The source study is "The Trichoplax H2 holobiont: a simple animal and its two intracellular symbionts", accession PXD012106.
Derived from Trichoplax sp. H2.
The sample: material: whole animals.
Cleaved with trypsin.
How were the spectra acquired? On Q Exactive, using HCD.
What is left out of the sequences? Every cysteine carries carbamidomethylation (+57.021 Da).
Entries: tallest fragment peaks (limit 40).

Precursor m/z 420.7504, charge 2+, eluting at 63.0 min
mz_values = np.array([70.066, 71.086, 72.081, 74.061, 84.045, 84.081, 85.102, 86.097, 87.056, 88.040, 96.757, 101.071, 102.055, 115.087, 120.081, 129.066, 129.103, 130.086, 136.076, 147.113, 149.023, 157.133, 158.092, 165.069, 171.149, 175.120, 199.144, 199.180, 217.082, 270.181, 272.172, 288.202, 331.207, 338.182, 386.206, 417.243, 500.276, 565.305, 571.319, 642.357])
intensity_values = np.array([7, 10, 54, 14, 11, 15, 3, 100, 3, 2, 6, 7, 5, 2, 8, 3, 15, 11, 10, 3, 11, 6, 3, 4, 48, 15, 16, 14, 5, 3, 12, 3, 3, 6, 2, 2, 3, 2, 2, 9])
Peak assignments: 175.120 y1; 272.172 y2; 571.319 y5; 642.357 y6; 199.144 b2; 270.181 b3; 158.092 y1-NH3; 171.149 a2; 70.066 immonium P; 72.081 immonium V; 84.045 immonium E-H2O; 102.055 immonium E
Peptide call: VVAAVEPR (0.98)
PTMs: none
Formula: C37H65N11O11
Calculated monoisotopic mass: 839.4865 Da
Backbone bonds with an ion: 4 of 7
Protein match: Cyclic nucleotide-binding domain-containing protein (TRIADDRAFT_55492, B3RV15)
Residues: 179-186